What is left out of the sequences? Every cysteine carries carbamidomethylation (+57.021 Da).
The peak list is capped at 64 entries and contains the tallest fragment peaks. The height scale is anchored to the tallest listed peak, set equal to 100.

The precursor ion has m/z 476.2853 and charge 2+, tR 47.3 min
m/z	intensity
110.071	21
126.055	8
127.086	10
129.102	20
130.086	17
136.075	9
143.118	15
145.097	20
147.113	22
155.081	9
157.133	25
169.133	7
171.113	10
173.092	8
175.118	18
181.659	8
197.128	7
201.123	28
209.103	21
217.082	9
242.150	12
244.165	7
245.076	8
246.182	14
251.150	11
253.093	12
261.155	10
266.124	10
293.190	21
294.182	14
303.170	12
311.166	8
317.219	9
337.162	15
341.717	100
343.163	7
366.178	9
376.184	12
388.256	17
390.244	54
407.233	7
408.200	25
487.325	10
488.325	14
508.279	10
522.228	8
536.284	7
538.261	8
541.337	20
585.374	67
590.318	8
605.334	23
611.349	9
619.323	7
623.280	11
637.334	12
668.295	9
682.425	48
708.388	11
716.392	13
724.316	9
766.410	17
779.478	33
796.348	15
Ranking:
1. TAPPPVLTR (0.99)
PTMs: none
Precursor mass error: +1.2 ppm
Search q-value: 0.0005
From protein: Histidinol dehydrogenase (hisD, P9WNW9)
Interpreted peaks:
m/z 175.118: y1+
m/z 488.325: y4+
m/z 585.374: y5+
m/z 293.190: y5++
m/z 682.425: y6+
m/z 341.717: y6++
m/z 779.478: y7+
m/z 390.244: y7++
m/z 173.092: b2+
m/z 155.081: b2-H2O+
m/z 145.097: a2+
m/z 242.150: a3+
m/z 294.182: PPV internal
Probable co-eluting peptide: AHGAALGDDEVAAVK (3+), giving y1+ 147.113, b2+ 209.103, y2+ 246.182, b3+ 266.124, y3+ 317.219, b4+ 337.162, y4+ 388.256, b5+ 408.200, y5+ 487.325

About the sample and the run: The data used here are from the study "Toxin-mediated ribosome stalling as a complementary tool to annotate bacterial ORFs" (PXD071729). Organism of origin: Mycobacterium tuberculosis H37Rv. For digestion, trypsin was used. The instrument used was Orbitrap Eclipse.